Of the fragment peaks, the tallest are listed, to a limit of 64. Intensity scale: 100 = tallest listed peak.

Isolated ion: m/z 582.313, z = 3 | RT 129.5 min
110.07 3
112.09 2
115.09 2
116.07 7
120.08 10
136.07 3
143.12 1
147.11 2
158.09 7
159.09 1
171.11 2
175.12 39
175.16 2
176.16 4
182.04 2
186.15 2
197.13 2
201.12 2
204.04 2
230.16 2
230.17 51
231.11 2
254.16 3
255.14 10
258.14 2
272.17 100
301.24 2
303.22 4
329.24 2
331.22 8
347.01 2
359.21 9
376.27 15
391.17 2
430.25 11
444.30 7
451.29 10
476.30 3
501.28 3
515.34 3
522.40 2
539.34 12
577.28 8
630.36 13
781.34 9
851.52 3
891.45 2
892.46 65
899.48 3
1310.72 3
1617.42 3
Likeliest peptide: (+229.16)-EAM(+15.99)M(+15.99)GLAQLYK(+229.16)
Certainty: 50%
Alternative assignments: (+229.16)-EAM(+15.99)M(+15.99)GLAQIYK(+229.16), probability 50%
Labelled peaks, taking the likeliest candidate: immonium Y = 136.07, whole tag = 230.17, a1 = 331.22, b1 = 359.21, y1 = 376.27, b2 = 430.25, y2 = 539.34, b3 = 577.28, b5 = 781.34, y5 = 851.52

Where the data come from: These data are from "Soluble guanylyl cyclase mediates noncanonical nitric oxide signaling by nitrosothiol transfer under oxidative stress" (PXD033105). The study covers Mus musculus and Rattus norvegicus. Cleavage enzyme: trypsin. Measurements were performed with Q Exactive HF as the instrument.